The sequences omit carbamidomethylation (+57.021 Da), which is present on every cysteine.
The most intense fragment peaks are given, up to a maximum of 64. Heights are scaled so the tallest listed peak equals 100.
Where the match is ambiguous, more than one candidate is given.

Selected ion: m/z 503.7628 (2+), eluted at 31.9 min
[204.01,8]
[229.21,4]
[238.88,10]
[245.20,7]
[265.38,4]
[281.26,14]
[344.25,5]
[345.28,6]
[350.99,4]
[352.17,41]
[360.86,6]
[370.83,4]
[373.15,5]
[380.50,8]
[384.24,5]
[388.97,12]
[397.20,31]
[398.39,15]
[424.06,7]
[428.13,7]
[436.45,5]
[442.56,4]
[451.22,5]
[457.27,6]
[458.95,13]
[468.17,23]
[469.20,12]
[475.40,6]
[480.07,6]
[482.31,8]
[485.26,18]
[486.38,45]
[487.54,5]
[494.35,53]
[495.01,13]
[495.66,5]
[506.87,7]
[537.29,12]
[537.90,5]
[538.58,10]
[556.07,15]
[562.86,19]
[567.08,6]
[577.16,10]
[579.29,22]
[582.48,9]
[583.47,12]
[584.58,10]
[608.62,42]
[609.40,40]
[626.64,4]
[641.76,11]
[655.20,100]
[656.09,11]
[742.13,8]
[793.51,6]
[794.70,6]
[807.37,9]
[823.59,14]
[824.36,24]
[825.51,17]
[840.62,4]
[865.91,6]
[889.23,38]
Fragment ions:
mz,ion
352.17,y3+
451.22,y4+
579.29,y5+
428.13,b4+
556.07,b5+
655.20,b6+
742.13,b7+
889.23,b8+
494.35,precursor-H2O++
656.09,b6+ isotope
Ranked matches: {"AVEQQVSFV": 0.95}
PTMs: none | Formula: C45H71N11O15 | Explained intensity: 33% | Backbone bonds with an ion: 5 of 8 | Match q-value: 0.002 | Stretches of unproven order: A1-Q4

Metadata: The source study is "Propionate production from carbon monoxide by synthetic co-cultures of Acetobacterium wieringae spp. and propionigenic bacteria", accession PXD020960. Species listed for the study: Acetobacterium wieringae and Anaerotignum neopropionicum DSM 3847. Cell pellets lysed in SDS buffer with sonication; 60 µg protein run shortly on SDS-PAGE, lane cut into four slices, reduced, alkylated, in-gel trypsin digested, C18 cleanup; nanoLC C18 reversed phase, LTQ-Orbitrap XL positive mode, data-dependent CID MS/MS, label-free quantitation. Peptides were generated by digestion with trypsin. These are CID spectra. The fragment scans are low resolution (about ±0.5 m/z).